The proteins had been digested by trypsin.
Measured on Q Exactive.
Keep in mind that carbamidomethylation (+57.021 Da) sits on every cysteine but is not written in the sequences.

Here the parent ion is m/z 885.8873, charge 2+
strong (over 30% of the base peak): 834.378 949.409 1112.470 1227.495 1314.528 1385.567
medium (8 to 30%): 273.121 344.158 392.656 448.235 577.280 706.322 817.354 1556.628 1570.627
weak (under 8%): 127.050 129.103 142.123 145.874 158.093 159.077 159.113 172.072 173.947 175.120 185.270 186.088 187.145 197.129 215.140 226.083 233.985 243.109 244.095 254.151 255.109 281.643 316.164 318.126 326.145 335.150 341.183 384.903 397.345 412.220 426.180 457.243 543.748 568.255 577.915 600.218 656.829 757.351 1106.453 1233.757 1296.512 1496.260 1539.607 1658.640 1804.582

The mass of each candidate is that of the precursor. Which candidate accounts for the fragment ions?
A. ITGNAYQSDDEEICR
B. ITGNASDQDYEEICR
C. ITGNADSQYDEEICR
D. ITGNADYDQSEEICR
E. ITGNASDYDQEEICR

E, peptide ITGNASDYDQEEICR. Matched b and y ions: 10 for A, 12 for B, 11 for C, 10 for D and 14 for E.

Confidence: firm
Annotated peaks: 158.093: y1-NH3, 159.077: internal TG, 172.072: internal GN, 175.120: y1, 186.088: internal NA, 187.145: a2, 197.129: b2-H2O, 215.140: b2, 243.109: internal GNA, 244.095: internal DQ, 254.151: b3-H2O, 255.109: internal TGN-H2O, 273.121: internal TGN, 318.126: y2-NH3, 335.150: y2, 344.158: internal TGNA, 448.235: y3, 457.243: b5, 577.280: y4, 706.322: y5, 817.354: y6-NH3, 834.378: y6, 949.409: y7, 1112.470: y8, 1227.495: y9, 1296.512: y10-H2O, 1314.528: y10, 1385.567: y11, 1539.607: y13-NH3, 1556.628: y13